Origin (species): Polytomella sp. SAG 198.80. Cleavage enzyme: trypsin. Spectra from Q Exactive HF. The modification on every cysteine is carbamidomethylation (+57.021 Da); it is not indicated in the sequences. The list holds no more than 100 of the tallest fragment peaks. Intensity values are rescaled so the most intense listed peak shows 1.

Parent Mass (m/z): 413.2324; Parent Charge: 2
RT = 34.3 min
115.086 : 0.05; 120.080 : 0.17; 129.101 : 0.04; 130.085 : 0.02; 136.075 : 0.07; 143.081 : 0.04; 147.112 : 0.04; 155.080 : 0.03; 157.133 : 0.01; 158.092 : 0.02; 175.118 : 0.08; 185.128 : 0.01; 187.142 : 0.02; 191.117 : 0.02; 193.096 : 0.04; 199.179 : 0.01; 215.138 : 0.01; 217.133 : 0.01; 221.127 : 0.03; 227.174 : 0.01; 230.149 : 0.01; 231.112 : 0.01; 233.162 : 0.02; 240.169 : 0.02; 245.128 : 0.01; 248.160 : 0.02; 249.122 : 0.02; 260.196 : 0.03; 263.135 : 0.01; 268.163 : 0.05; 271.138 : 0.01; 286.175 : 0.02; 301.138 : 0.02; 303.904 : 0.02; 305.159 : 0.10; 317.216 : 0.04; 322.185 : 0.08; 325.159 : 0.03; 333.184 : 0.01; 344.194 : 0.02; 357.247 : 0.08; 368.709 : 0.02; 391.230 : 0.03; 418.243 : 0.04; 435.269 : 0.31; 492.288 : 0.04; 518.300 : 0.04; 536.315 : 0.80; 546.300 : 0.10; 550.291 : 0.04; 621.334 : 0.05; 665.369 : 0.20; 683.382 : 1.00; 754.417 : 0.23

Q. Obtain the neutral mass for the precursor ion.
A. 824.450 Da, the result of (m/z minus 1.00728) times 2.

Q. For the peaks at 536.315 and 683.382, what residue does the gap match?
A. gap=147.067; residue=phenylalanine (F); residue mass=147.068

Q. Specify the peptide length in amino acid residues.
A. Residues: 7.

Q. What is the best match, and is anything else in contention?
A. AAFTLFR
Posterior probability: 0.99

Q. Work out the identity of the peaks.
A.
115.086: a2
120.080: immonium F
143.081: b2
158.092: y1-NH3
175.118: y1
187.142: int TL-CO
215.138: int TL
221.127: int FT-CO
231.112: int FT-H2O
249.122: int FT
305.159: y2-NH3
322.185: y2
368.709: y6-H2O^2
418.243: y3-NH3
435.269: y3
518.300: y4-H2O
536.315: y4
665.369: y5-H2O
683.382: y5
754.417: y6